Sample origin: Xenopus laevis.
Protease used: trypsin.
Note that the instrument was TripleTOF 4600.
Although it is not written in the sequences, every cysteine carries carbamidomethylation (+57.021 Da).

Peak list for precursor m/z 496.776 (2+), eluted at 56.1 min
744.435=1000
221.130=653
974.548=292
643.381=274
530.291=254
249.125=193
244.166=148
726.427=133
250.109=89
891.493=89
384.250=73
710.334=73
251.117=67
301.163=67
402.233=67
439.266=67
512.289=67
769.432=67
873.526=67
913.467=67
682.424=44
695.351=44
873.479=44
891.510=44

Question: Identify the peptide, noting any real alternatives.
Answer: TFTIQGTPK
Confidence: 99%

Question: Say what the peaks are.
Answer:
- 221.13: a2
- 244.17: y2
- 249.13: b2
- 402.23: y4
- 512.29: y5-18
- 530.29: y5
- 643.38: y6
- 726.43: y7-18
- 744.44: y7
- 873.48: y8-18
- 891.49: y8

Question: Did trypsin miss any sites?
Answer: None.

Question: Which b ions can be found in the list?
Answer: b2.